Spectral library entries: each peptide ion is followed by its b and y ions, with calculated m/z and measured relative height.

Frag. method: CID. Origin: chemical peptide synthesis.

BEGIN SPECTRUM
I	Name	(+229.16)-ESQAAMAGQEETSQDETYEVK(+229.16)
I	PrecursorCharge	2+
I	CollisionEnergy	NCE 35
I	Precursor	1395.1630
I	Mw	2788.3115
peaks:
446.245 | 70 <b2>; 475.344 | 230 <y2>; 574.303 | 410 <b3>
604.387 | 250 <y3>; 645.341 | 660 <b4>; 716.378 | 1000 <b5>
767.450 | 280 <y4>; 843.899 | 20 <y12(2+)>; 847.418 | 880 <b6>
868.498 | 380 <y5>; 907.928 | 10 <y13(2+)>; 918.455 | 850 <b7>
936.439 | 10 <y14(2+)>; 971.958 | 20 <y15(2+)>; 975.477 | 260 <b8>
997.540 | 1000 <y6>; 1037.478 | 20 <y16(2+)>; 1072.996 | 20 <y17(2+)>
1103.535 | 430 <b9>; 1108.515 | 20 <y18(2+)>; 1112.567 | 410 <y7>
1216.060 | 40 <y20(2+)>; 1232.578 | 510 <b10>; 1240.626 | 180 <y8>
1327.658 | 510 <y9>; 1361.620 | 430 <b11>; 1428.706 | 410 <y10>
1462.668 | 250 <b12>; 1549.700 | 110 <b13>; 1557.748 | 330 <y11>
1677.759 | 170 <b14>; 1686.791 | 290 <y12>; 1792.786 | 710 <b15>
1814.849 | 60 <y13>; 1871.871 | 610 <y14>; 1921.828 | 150 <b16>
1942.908 | 430 <y15>
END SPECTRUM

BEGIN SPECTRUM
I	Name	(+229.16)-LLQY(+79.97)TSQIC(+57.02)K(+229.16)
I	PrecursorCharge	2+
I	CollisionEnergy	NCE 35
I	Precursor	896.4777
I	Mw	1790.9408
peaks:
343.254 | 650 <b1>; 376.276 | 510 <y1>; 456.338 | 590 <b2>
536.306 | 950 <y2>; 584.397 | 500 <b3>; 604.783 | 10 <y7(2+)>
649.390 | 560 <y3>; 668.812 | 40 <y8(2+)>; 725.354 | 40 <y9(2+)>
777.449 | 300 <y4>; 827.427 | 410 <b4>; 864.481 | 1000 <y5>
928.474 | 220 <b5>; 965.529 | 590 <y6>; 1015.506 | 80 <b6>
1143.565 | 390 <b7>; 1208.558 | 450 <y7>; 1256.649 | 700 <b8>
1336.617 | 140 <y8>; 1416.680 | 270 <b9>; 1449.701 | 700 <y9>
END SPECTRUM

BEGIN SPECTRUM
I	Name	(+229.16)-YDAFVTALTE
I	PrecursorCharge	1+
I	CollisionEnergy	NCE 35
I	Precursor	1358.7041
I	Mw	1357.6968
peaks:
508.260 | 200 <b2>; 579.298 | 130 <b3>; 726.366 | 310 <b4>
825.434 | 480 <b5>; 926.482 | 280 <b6>; 997.519 | 630 <b7>
1110.603 | 1000 <b8>; 1211.651 | 560 <b9>
END SPECTRUM

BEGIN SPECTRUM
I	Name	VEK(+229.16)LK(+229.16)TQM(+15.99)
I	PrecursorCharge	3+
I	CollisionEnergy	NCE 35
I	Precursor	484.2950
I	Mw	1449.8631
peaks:
166.053 | 80 <y1>; 229.118 | 40 <b2>; 294.112 | 100 <y2>
350.234 | 30 <b4(2+)>; 376.712 | 10 <y4(2+)>; 395.159 | 230 <y3>
433.254 | 110 <y5(2+)>; 528.863 | 1000 <b5(2+)>; 579.387 | 420 <b6(2+)>
586.376 | 90 <b3>; 611.883 | 230 <y6(2+)>; 643.416 | 830 <b7(2+)>
699.460 | 30 <b4>; 752.417 | 50 <y4>
END SPECTRUM

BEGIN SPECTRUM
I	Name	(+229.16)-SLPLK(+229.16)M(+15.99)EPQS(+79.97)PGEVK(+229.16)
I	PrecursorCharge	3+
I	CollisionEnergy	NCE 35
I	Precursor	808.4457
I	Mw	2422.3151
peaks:
317.202 | 30 <b1>; 376.276 | 80 <y1>; 430.286 | 40 <b2>
463.233 | 30 <y6(2+)>; 475.344 | 60 <y2>; 499.344 | 30 <b5(2+)>
527.339 | 30 <b3>; 572.862 | 40 <b6(2+)>; 575.789 | 40 <y8(2+)>
604.387 | 40 <y3>; 637.383 | 240 <b7(2+)>; 640.423 | 30 <b4>
661.408 | 20 <y4>; 685.910 | 40 <b8(2+)>; 713.828 | 50 <y10(2+)>
749.939 | 160 <b9(2+)>; 758.461 | 1000 <y5>; 833.438 | 20 <b10(2+)>
910.475 | 20 <b12(2+)>; 925.459 | 50 <y6>; 948.999 | 30 <y12(2+)>
974.996 | 50 <b13(2+)>; 997.681 | 60 <b5>; 1024.531 | 50 <b14(2+)>
1053.518 | 60 <y7>; 1144.716 | 10 <b6>; 1150.571 | 60 <y8>
1273.759 | 30 <b7>
END SPECTRUM

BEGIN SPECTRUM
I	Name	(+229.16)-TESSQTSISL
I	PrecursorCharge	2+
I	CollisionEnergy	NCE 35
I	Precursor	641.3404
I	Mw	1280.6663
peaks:
219.134 | 316 <y2>; 332.218 | 105 <y3>; 419.250 | 53 <y4>
520.298 | 105 <y5>; 547.292 | 158 <b3>; 634.325 | 53 <b4>
762.383 | 158 <b5>; 863.431 | 316 <b6>; 950.463 | 421 <b7>
951.463 | 158 <y9>; 1063.547 | 1000 <b8>
END SPECTRUM

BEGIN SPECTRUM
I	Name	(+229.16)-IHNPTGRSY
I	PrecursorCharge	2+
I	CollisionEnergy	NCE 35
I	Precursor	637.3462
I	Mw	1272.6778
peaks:
269.113 | 41 <y2>; 292.145 | 10 <y5(2+)>; 343.254 | 423 <b1>
346.208 | 31 <b4(2+)>; 396.732 | 93 <b5(2+)>; 397.693 | 41 <y7(2+)>
425.214 | 113 <y3>; 466.223 | 144 <y8(2+)>; 480.313 | 371 <b2>
482.236 | 361 <y4>; 503.293 | 804 <b7(2+)>; 546.809 | 639 <b8(2+)>
583.283 | 62 <y5>; 594.356 | 732 <b3>; 680.336 | 649 <y6>
691.409 | 21 <b4>; 792.457 | 103 <b5>; 794.379 | 412 <y7>
849.478 | 41 <b6>; 931.438 | 1000 <y8>
END SPECTRUM

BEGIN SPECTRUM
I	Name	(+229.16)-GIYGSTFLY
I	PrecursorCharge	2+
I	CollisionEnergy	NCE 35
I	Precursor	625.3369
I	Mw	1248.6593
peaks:
295.165 | 217 <y2>; 400.276 | 87 <b2>; 442.234 | 43 <y3>
543.281 | 130 <y4>; 563.339 | 43 <b3>; 707.393 | 43 <b5>
808.440 | 130 <b6>; 850.398 | 43 <y7>; 955.509 | 1000 <b7>
1068.593 | 304 <b8>
END SPECTRUM

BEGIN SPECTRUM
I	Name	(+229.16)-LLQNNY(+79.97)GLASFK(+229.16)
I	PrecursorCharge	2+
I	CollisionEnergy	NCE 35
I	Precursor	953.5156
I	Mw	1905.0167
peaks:
343.254 | 580 <b1>; 376.276 | 1000 <y1>; 456.338 | 630 <b2>
523.344 | 590 <y2>; 584.397 | 590 <b3>; 604.799 | 70 <y8(2+)>
610.376 | 910 <y3>; 661.821 | 70 <y9(2+)>; 681.413 | 660 <y4>
698.440 | 470 <b4>; 725.850 | 80 <y10(2+)>; 782.392 | 140 <y11(2+)>
794.497 | 270 <y5>; 812.483 | 380 <b5>; 851.519 | 540 <y6>
1055.512 | 310 <b6>; 1094.548 | 220 <y7>; 1112.534 | 180 <b7>
1208.591 | 490 <y8>; 1225.618 | 560 <b8>; 1296.655 | 630 <b9>
1322.634 | 640 <y9>; 1383.687 | 100 <b10>; 1450.693 | 120 <y10>
1530.755 | 280 <b11>; 1563.777 | 540 <y11>
END SPECTRUM

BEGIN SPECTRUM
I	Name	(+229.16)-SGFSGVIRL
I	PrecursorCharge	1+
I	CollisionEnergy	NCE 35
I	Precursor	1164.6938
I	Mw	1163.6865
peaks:
374.224 | 30 <b2>; 401.287 | 10 <y3>; 500.355 | 20 <y4>
521.292 | 130 <b3>; 557.377 | 60 <y5>; 608.324 | 150 <b4>
644.409 | 60 <y6>; 665.346 | 390 <b5>; 764.414 | 940 <b6>
791.477 | 60 <y7>; 848.499 | 100 <y8>; 877.498 | 770 <b7>
1033.599 | 1000 <b8>
END SPECTRUM

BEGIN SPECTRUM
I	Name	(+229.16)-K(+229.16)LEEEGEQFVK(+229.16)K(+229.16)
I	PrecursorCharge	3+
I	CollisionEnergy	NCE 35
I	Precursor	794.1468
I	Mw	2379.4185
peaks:
294.218 | 26 <b1(2+)>; 350.760 | 26 <b2(2+)>; 367.270 | 211 <y2(2+)>
376.276 | 869 <y1>; 415.281 | 132 <b3(2+)>; 416.805 | 184 <y3(2+)>
479.802 | 105 <b4(2+)>; 490.339 | 342 <y4(2+)>; 544.324 | 263 <b5(2+)>
554.368 | 763 <y5(2+)>; 572.834 | 158 <b6(2+)>; 587.428 | 368 <b1>
618.889 | 237 <y6(2+)>; 637.356 | 500 <b7(2+)>; 647.400 | 1000 <y7(2+)>
700.512 | 184 <b2>; 701.385 | 737 <b8(2+)>; 711.922 | 526 <y8(2+)>
733.534 | 842 <y2>; 774.919 | 26 <b9(2+)>; 776.443 | 605 <y9(2+)>
824.453 | 132 <b10(2+)>; 829.555 | 368 <b3>; 832.602 | 421 <y3>
840.964 | 158 <y10(2+)>; 897.506 | 290 <y11(2+)>; 958.597 | 342 <b4>
979.670 | 316 <y4>; 1003.082 | 816 <b11(2+)>; 1087.640 | 395 <b5>
1107.729 | 132 <y5>; 1144.661 | 53 <b6>; 1273.704 | 395 <b7>
1293.793 | 105 <y7>; 1401.763 | 132 <b8>; 1422.836 | 53 <y8>
1548.831 | 79 <b9>; 1551.878 | 53 <y9>; 1647.899 | 105 <b10>
1794.005 | 53 <y11>
END SPECTRUM